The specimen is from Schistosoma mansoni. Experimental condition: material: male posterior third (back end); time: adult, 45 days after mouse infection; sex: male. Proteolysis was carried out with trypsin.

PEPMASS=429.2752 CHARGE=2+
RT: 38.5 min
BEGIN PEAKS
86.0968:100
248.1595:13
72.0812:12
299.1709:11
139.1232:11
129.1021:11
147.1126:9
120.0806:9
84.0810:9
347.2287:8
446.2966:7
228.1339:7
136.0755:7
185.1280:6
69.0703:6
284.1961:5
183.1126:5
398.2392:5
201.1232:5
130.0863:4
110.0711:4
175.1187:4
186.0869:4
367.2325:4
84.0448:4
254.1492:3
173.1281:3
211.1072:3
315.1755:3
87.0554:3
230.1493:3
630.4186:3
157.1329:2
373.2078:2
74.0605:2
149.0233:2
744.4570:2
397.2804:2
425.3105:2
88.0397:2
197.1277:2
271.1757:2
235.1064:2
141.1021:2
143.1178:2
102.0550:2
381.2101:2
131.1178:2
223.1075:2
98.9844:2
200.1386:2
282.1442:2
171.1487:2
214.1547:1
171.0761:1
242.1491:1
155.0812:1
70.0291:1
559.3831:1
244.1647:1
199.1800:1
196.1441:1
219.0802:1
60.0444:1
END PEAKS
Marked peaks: y1 +K 147.1126, y2 +T 248.1595, y3 +V 347.2287, y4 +V 446.2966, y5 +I 559.3831, y6 +A 630.4186, y7 +N 744.4570, b2 +IN 228.1339, b3 +A 299.1709, y1-H2O 129.1021, y1-NH3 130.0863, y2-H2O 230.1493, b2-NH3 211.1072, b3-NH3 282.1442, a2 200.1386, a3 271.1757, internal AI-CO 157.1329, internal VT-CO 173.1281, internal VT-H2O 183.1126, internal AI 185.1280, internal NA 186.0869, internal VT 201.1232, internal AIV 284.1961, internal NAIV 398.2392, imm. V 72.0812, imm. T 74.0605, imm. K-NH3 84.0810, imm. L/I 86.0968, imm. N 87.0554
Peptide: INAIVVTK
How sure: firm
Modified residues: none
Molecular formula: C39H72N10O11
Monoisotopic mass: 856.5382 Da
Explained intensity: 72%
Cleavages seen: 7 of 7
Source protein: Malectin domain-containing protein (A0A5K4F9E9)
Order taken from the database: none